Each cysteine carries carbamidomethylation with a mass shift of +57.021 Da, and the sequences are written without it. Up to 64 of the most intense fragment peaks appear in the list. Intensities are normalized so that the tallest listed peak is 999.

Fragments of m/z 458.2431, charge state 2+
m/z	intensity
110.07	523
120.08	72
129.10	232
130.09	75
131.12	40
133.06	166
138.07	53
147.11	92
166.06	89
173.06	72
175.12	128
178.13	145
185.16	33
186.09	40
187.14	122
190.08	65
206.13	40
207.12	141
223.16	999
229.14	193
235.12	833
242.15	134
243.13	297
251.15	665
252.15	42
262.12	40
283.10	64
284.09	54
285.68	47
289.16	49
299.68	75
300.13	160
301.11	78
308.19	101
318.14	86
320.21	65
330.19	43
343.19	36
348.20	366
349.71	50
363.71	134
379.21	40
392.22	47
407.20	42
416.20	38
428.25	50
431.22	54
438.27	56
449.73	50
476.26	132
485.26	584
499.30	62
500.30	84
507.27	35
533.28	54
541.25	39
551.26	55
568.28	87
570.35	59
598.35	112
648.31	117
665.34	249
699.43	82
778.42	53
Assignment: HIPHIQGN (99%)
Modifications: none | Calculated mass: 914.4722 Da | Intensity explained: 74% | Source protein: Solute carrier family 15 member 2 (SLC15A2, Q16348) | Residues: 711-718 | Measured neutral mass: 914.472 Da | Order taken from the database: none
Labelled peaks:
110.07	523	imm(H)
120.08	72	unassigned
129.10	232	unassigned
130.09	75	unassigned
131.12	40	unassigned
133.06	166	y1
138.07	53	unassigned
147.11	92	unassigned
166.06	89	unassigned
173.06	72	y2-17
175.12	128	unassigned
178.13	145	unassigned
185.16	33	unassigned
186.09	40	internal QG
187.14	122	unassigned
190.08	65	y2
206.13	40	unassigned
207.12	141	internal PH-28
223.16	999	a2
229.14	193	unassigned
235.12	833	internal PH
242.15	134	internal IQ
243.13	297	b4^2+
251.15	665	b2
252.15	42	unassigned
262.12	40	unassigned
283.10	64	unassigned
284.09	54	unassigned
285.68	47	unassigned
289.16	49	unassigned
299.68	75	b5^2+
300.13	160	y3-18
301.11	78	y3-17
308.19	101	unassigned
318.14	86	y3
320.21	65	a3
330.19	43	b3-18
343.19	36	unassigned
348.20	366	b3
349.71	50	unassigned
363.71	134	b6^2+
379.21	40	internal HIQ
392.22	47	b7^2+
407.20	42	unassigned
416.20	38	unassigned
428.25	50	unassigned
431.22	54	y4
438.27	56	unassigned
449.73	50	p-17^2+
476.26	132	internal PHIQ
485.26	584	b4
499.30	62	unassigned
500.30	84	unassigned
507.27	35	unassigned
533.28	54	internal PHIQG
541.25	39	unassigned
551.26	55	y5-17
568.28	87	y5
570.35	59	a5
598.35	112	b5
648.31	117	y6-17
665.34	249	y6
699.43	82	unassigned
778.42	53	y7

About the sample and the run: The sample originates from Homo sapiens. The sample: clinical group: histologically normal; time: adult; material: retina; extract: basic reversed-phase peptide fractionation; method: basic reversed-phase fractionation, LTQ Orbitrap Elite; fraction: 04. MS/MS fragmentation: HCD.